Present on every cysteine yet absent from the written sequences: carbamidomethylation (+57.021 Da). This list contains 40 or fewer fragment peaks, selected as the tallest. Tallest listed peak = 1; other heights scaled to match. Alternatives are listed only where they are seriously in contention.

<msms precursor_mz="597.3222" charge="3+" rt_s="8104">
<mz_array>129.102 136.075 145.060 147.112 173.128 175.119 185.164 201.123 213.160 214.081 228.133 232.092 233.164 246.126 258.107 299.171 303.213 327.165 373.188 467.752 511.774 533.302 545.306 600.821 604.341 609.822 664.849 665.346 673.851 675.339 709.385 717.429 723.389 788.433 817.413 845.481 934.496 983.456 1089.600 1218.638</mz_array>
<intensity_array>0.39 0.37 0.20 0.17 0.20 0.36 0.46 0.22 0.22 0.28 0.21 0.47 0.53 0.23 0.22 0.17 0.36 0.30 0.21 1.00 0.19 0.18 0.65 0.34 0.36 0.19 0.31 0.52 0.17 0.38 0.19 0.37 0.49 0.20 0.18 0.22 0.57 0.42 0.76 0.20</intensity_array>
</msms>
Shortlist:
* SGSLVQEPFQLATEKR	90%
Formula: C78H128N22O26
Calculated monoisotopic mass: 1788.9370 Da
Precursor mass error: +4.3 ppm
From protein: Targeting protein for Xklp2 (TPX2, Q9ULW0)
Taxon: Homo sapiens
Peak labels: 145.060 is b_2, 173.128 is internal-SL-CO, 175.119 is y_1, 185.164 is internal-LV-CO, 201.123 is internal-SL, 213.160 is internal-LV, 214.081 is b_3-H2O, 228.133 is internal-VQ, 232.092 is b_3, 258.107 is internal-QE, 303.213 is y_2, 327.165 is b_4-H2O, 373.188 is internal-PFQ, 533.302 is y_4, 545.306 is y_9²⁺, 600.821 is y_10-H2O²⁺, 604.341 is y_5, 609.822 is y_10²⁺, 664.849 is y_11-H2O²⁺, 665.346 is y_11-NH3²⁺, 673.851 is y_11²⁺, 717.429 is y_6, 723.389 is y_12²⁺, 845.481 is y_7, 1089.600 is y_9, 1218.638 is y_10

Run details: Species of origin: Homo sapiens. Sample details: strain: K562; treatment: none (nuclear proteome); extract: nuclear extract, FASP digest; method: label-free, UPS2 spike-in. Frag. method: HCD.